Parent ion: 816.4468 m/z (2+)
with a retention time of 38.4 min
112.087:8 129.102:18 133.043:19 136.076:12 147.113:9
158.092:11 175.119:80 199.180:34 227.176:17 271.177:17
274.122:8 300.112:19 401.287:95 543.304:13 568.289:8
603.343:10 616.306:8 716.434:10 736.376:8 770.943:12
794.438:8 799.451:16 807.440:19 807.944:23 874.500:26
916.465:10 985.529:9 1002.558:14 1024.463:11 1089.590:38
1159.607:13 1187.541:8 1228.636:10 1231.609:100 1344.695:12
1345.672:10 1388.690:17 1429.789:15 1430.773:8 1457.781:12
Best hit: ILC[Carbamidomethyl]RSQGTLSDLLR
Assignment confidence: high
Not ruled out: n/a
Chemical formula: C68H122N22O22S
Error: -2.1 ppm
Bonds covered: 9 of 13
Observed mass: 1630.879 Da
What each peak is: 112.087 = imm(R-NH3) | 133.043 = imm(C(cam)) | 158.092 = y1-NH3 | 175.119 = y1 | 199.180 = a2 | 227.176 = b2 | 271.177 = y2-NH3 | 274.122 = LC[Carbamidomethyl] internal | 401.287 = y3 | 543.304 = b4 | 603.343 = y5 | 616.306 = b11^2+ | 716.434 = y6 | 807.440 = precursor-H2O^2+ | 807.944 = precursor-H2O^2+ iso1 | 874.500 = y8 | 916.465 = b8 | 985.529 = y9-NH3 | 1002.558 = y9 | 1089.590 = y10 | 1231.609 = b11 | 1344.695 = b12 | 1388.690 = y12-NH3 | 1429.789 = a13 | 1457.781 = b13

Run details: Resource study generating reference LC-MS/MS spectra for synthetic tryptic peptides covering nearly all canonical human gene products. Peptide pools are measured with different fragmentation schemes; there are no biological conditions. The sample: run type: standard. Method used for fragmentation: HCD. Sample: chemically synthesised peptides.